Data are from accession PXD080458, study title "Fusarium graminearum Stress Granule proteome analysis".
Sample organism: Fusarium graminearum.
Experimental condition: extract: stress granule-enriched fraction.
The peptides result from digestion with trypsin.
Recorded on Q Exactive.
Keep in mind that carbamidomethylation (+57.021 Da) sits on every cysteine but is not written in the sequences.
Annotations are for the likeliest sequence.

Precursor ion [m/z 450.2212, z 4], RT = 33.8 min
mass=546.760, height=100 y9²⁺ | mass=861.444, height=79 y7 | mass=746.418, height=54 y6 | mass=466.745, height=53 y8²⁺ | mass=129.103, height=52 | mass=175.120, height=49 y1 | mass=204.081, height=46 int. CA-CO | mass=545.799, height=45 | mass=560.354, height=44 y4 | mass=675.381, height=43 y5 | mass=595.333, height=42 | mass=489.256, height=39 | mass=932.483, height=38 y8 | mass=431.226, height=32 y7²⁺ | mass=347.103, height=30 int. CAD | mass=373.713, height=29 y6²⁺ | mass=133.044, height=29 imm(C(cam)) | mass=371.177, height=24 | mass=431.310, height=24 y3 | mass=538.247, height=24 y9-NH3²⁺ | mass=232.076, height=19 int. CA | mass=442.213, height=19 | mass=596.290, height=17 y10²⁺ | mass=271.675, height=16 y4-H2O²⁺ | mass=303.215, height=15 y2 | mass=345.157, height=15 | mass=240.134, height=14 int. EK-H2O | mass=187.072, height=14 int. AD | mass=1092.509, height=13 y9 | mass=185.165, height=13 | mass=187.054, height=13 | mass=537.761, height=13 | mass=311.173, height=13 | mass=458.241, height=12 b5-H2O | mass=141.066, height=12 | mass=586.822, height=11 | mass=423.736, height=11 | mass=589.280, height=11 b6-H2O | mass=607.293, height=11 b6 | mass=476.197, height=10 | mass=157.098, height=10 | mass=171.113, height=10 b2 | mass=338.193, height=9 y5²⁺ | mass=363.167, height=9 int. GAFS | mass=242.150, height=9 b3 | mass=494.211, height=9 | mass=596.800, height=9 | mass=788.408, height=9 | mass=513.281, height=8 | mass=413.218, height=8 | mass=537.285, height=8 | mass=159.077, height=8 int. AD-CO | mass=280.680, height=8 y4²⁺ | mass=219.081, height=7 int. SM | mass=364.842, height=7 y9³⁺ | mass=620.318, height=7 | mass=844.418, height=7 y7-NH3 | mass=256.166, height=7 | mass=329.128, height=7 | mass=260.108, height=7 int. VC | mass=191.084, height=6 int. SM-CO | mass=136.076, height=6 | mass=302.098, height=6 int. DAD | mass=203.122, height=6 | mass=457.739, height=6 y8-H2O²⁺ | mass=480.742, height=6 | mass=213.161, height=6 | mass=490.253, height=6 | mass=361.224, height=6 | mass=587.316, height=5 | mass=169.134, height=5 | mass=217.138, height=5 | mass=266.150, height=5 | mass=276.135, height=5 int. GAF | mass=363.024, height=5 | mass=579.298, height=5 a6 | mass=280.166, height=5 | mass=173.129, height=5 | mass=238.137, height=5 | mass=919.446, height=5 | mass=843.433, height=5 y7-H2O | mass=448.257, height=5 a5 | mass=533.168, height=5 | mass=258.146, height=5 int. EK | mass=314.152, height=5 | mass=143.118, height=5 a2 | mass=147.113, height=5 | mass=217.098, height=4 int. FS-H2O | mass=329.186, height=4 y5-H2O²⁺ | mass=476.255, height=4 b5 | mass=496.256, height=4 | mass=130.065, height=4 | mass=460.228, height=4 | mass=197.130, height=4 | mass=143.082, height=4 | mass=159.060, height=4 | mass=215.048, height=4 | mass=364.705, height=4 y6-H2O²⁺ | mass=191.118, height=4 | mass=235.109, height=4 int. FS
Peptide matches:
#1 IGAFSMVCADADEKKR: very high
Molecular formula: C75H124N22O25S2 | Mass error: +0.4 ppm | Intensity explained: 64% | Bonds covered: 13 of 15 | From protein: Aspartate aminotransferase (FUG_LOCUS296850, A0A4U9FAG3) | Protein positions: 280-295 | Measured neutral mass: 1796.856 Da | Stretches of unproven order: I1-G2, F4-S5